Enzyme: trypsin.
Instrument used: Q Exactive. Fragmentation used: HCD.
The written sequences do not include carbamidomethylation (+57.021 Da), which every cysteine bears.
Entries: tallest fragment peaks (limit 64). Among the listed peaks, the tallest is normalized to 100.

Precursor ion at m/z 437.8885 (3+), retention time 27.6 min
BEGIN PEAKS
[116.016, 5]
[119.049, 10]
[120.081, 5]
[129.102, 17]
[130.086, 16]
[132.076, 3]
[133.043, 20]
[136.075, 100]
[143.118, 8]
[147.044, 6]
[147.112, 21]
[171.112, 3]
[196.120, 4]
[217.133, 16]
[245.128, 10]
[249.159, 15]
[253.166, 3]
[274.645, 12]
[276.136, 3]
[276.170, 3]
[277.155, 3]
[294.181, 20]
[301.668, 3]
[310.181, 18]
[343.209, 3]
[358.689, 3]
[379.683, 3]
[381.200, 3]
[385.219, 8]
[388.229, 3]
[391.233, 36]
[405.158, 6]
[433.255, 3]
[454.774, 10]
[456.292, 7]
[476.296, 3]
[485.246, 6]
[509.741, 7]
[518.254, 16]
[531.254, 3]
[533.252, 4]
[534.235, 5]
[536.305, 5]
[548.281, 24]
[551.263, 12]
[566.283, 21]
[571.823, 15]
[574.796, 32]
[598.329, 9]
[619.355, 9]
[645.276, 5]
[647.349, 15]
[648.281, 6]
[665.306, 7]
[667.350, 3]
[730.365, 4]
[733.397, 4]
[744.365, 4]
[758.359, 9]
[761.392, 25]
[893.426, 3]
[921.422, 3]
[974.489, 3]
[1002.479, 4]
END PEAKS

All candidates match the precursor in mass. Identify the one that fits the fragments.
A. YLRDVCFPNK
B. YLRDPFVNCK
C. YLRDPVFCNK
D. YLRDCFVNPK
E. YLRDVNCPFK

Select E (YLRDVNCPFK). The b and y ions that match come to 10 for A, 8 for B, 8 for C, 8 for D and 19 for E.

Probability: 0.99
Matched peaks: immonium F (120.081) | y1-H2O (129.102) | y1-NH3 (130.086) | immonium C(cam) (133.043) | immonium Y (136.075) | y1 (147.112) | y3^2+ (196.120) | b3^2+ (217.133) | internal PF (245.128) | a2 (249.159) | b4^2+ (274.645) | y4^2+ (276.136) | y2-H2O (276.170) | b2 (277.155) | y2 (294.181) | b6^2+ (381.200) | internal LRD (385.219) | y3 (391.233) | internal CPF (405.158) | b3 (433.255) | internal RDVN (485.246) | b8^2+ (509.741) | y8^2+ (518.254) | b4-NH3 (531.254) | y4-H2O (533.252) | y4-NH3 (534.235) | b4 (548.281) | y4 (551.263) | y9-NH3^2+ (566.283) | y9^2+ (574.796) | a5 (619.355) | b5 (647.349) | y5-NH3 (648.281) | y5 (665.306) | a6 (733.397) | b6-NH3 (744.365) | b6 (761.392) | a7 (893.426) | b7 (921.422)